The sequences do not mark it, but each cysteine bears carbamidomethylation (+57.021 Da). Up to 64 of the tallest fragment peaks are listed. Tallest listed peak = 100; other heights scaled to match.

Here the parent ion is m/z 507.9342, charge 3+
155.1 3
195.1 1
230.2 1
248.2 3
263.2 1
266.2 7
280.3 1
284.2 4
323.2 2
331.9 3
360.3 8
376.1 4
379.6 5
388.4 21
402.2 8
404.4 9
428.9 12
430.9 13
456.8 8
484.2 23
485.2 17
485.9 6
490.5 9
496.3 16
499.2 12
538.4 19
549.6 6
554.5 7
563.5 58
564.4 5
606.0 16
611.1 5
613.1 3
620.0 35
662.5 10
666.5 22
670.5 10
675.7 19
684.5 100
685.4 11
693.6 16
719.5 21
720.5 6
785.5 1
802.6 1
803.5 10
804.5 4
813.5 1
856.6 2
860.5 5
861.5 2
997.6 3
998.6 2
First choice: LR(+10)EEQHGHQIEK(+8)
Estimated probability: 99%
Modified residues: a heavy SILAC label on R2 and a heavy SILAC label on K12
Elemental formula: C51[13C]12H102N16[15N]6O21
Precursor mass error: -0.5 ppm
Neutral mass: 1520.781 Da
Order not fixed by the main ion series: L1-R2
Assignments:
155.1 3 y1
195.1 1 ?
230.2 1 ?
248.2 3 ?
263.2 1 ?
266.2 7 y2-18
280.3 1 b2
284.2 4 y2
323.2 2 ?
331.9 3 y5^2
360.3 8 y6^2
376.1 4 ?
379.6 5 ?
388.4 21 ?
402.2 8 b6^2
404.4 9 ?
428.9 12 y7^2
430.9 13 b7^2
456.8 8 b11^3
484.2 23 ?
485.2 17 ?
485.9 6 ?
490.5 9 b8-18^2
496.3 16 ?
499.2 12 b8^2
538.4 19 b4
549.6 6 ?
554.5 7 b9-18^2
563.5 58 b9^2
564.4 5 ?
606.0 16 ?
611.1 5 ?
613.1 3 y10-18^2
620.0 35 b10^2
662.5 10 y5
666.5 22 b5
670.5 10 ?
675.7 19 b11-18^2
684.5 100 b11^2
685.4 11 ?
693.6 16 ?
719.5 21 y6
720.5 6 y6+i
785.5 1 ?
802.6 1 ?
803.5 10 b6
804.5 4 b6+i
813.5 1 ?
856.6 2 y7
860.5 5 b7
861.5 2 b7+i
997.6 3 b8
998.6 2 b8+i

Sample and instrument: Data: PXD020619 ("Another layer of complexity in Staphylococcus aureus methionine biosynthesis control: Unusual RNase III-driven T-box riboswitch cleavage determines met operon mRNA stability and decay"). Sample origin: Staphylococcus aureus subsp. aureus str. Newman. The sample: strain: Newman; material: cells; medium: chemically defined medium without methionine; treatment: methionine addition after methionine deprivation; dose: 10 mM methionine. Protein digestion was performed with trypsin. Fragments were measured at unit resolution, so match them within 0.5 m/z.